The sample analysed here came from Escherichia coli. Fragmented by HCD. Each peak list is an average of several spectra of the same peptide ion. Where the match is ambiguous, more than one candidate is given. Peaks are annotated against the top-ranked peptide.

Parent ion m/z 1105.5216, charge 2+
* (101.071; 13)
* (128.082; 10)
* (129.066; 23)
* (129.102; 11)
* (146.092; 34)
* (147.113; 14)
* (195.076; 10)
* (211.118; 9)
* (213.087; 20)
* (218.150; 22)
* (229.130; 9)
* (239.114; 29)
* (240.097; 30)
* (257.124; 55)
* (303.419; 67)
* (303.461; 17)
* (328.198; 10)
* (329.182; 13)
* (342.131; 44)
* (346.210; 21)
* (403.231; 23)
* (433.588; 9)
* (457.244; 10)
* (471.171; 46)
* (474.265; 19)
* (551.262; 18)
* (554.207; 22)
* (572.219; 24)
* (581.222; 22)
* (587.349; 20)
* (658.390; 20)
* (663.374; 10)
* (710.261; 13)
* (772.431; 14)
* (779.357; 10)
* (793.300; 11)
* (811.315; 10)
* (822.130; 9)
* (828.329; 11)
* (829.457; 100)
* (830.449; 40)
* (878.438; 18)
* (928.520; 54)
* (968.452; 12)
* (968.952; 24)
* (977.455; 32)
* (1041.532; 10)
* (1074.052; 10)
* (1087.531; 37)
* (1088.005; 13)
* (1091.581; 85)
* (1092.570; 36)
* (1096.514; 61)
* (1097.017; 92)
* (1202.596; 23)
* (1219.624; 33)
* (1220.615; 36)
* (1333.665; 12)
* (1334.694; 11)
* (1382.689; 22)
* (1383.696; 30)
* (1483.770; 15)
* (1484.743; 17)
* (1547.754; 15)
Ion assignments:
147.113: y1 +K
218.150: y2 +A
346.210: y3 +Q
474.265: y4 +Q
587.349: y5 +L
658.390: y6 +A
772.431: y7 +N
829.457: y8 +G
928.520: y9 +V
1091.581: y10 +Y
1219.624: y11 +Q
1382.689: y12 +Y
1483.770: y13 +T
977.455: y17++
257.124: b2 +QQ
828.329: b7
129.102: y1-H2O
328.198: y3-H2O
329.182: y3-NH3
457.244: y4-NH3
1202.596: y11-NH3
968.452: y17-H2O++
968.952: y17-NH3++
239.114: b2-H2O
240.097: b2-NH3
581.222: b5-NH3
710.261: b6-NH3
811.315: b7-NH3
101.071: a1
229.130: a2
1096.514: p-H2O++
1097.017: p-NH3++
213.087: internal PD
342.131: internal PDE
471.171: internal PDEE
572.219: internal PDEET
830.449: y8 iso1
1092.570: y10 iso1
1220.615: y11 iso1
1383.696: y12 iso1
Proposed peptides:
1. QQPDEETYQYVGNALQQAK	99%
Mods: none
Theoretical neutral mass: 2209.0287 Da
Order taken from the database: P3-E6